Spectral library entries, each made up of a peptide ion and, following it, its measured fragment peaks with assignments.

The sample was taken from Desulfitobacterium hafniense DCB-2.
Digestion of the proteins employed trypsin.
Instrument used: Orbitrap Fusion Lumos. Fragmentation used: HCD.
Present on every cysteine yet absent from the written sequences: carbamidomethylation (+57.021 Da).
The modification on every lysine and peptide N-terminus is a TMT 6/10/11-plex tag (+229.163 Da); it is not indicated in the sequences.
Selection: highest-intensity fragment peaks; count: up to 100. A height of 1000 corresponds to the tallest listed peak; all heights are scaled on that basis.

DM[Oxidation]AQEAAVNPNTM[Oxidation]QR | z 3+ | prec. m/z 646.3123
[
101.072 | 113 immonium Q
102.056 | 151 immonium E
110.072 | 66
112.088 | 46 immonium R-NH3
143.119 | 92
158.094 | 41 y1-NH3
167.083 | 54
171.114 | 49
175.120 | 326 y1
178.252 | 307
184.110 | 51
195.078 | 113
201.088 | 55
212.104 | 155
230.172 | 260 cleaved tag
241.084 | 201
246.622 | 97
255.148 | 41
258.110 | 114
266.116 | 41
272.173 | 123
282.141 | 142
286.153 | 112 y2-NH3
290.654 | 359
303.180 | 107 y2
309.121 | 38
312.121 | 127
313.153 | 66 int(PNT)
314.171 | 101
316.220 | 40
317.204 | 64 a1
329.148 | 56 int(AQE)
344.216 | 115
345.200 | 155 b1
346.171 | 346
349.685 | 76 y6-CH4SO(2+)
360.202 | 207
370.180 | 59
376.278 | 197
381.685 | 136 y6(2+)
386.217 | 56 y3-CH4SO
400.241 | 49
402.178 | 60
410.692 | 616
428.237 | 42 b2-CH4SO
444.223 | 166
446.211 | 49
446.248 | 77
446.712 | 69
487.265 | 110 y4-CH4SO
492.236 | 642 b2
499.276 | 108 b3-CH4SO
530.354 | 43
535.279 | 137 a3
539.343 | 101
551.265 | 108 y4
563.274 | 775 b3
580.302 | 40
584.283 | 104
588.258 | 39
601.309 | 177 y5-CH4SO
614.856 | 653
616.751 | 38
627.334 | 168 b4-CH4SO
663.336 | 65 a4
665.308 | 104 y5
668.387 | 46
681.337 | 114
691.333 | 523 b4
698.317 | 57
698.362 | 1000 y6-CH4SO
722.328 | 53
728.384 | 59
756.378 | 325 b5-CH4SO
762.361 | 505 y6
792.382 | 50 a5
795.380 | 120
799.421 | 49
812.406 | 553 y7-CH4SO
820.377 | 508 b5
823.375 | 228
827.415 | 322 b6-CH4SO
870.456 | 68
876.404 | 229 y7
885.494 | 198
887.373 | 49
891.414 | 437 b6
894.458 | 40
898.453 | 331 b7-CH4SO
911.476 | 164 y8-CH4SO
934.458 | 79 a7
949.493 | 58
957.501 | 39
962.452 | 504 b7
975.472 | 47 y8
982.511 | 125 y9-CH4SO
997.527 | 52 b8-CH4SO
1053.552 | 48 y10-CH4SO
1070.580 | 60
1074.581 | 47
]
P(correct): 99%

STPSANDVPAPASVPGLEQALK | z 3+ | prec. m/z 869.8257
[
102.801 | 28
105.424 | 29
107.337 | 31
110.072 | 135
111.551 | 32
113.206 | 30
113.283 | 29
120.082 | 114
136.077 | 189
141.103 | 49
144.882 | 35
146.703 | 40
148.436 | 40
148.924 | 38
150.792 | 39
153.457 | 35
154.560 | 54
155.082 | 41
155.128 | 35
159.093 | 118
162.841 | 40
169.098 | 130
173.151 | 60
175.120 | 135
176.161 | 76
176.226 | 53
178.253 | 158
183.151 | 50
185.017 | 38
186.067 | 64
186.089 | 53
186.104 | 85
204.079 | 41
221.579 | 43
225.099 | 45
230.172 | 1000 cleaved tag
238.120 | 123 int(PSA-H2O)
243.135 | 52
256.131 | 75 int(PSA)
268.168 | 121 int(VPA)
331.220 | 92
359.216 | 218
372.247 | 66
376.242 | 120
376.279 | 448 y1
377.226 | 79
412.858 | 45
418.253 | 114 b2
433.301 | 74
485.333 | 260
489.364 | 68 y2
519.812 | 49
523.348 | 91
529.323 | 56
543.340 | 55
560.401 | 103 y3
566.296 | 52
602.339 | 77 b4
644.347 | 55
673.378 | 82 b5
681.458 | 61
682.460 | 118
686.412 | 135
752.492 | 82
777.438 | 66
787.444 | 66
798.457 | 91
806.442 | 86
815.456 | 62
816.952 | 61
817.505 | 59 y5
860.986 | 180
902.448 | 677 b7
902.522 | 63 y16-NH3(2+)
944.499 | 82
973.520 | 65 a8
1001.518 | 244 b8
1084.665 | 417 y8
1101.696 | 51
1107.564 | 104
1141.606 | 58
1169.604 | 87 b10
1190.763 | 57
1581.852 | 82
1651.810 | 54
1802.326 | 54
1845.243 | 48
1869.655 | 51
]
P(correct): 99%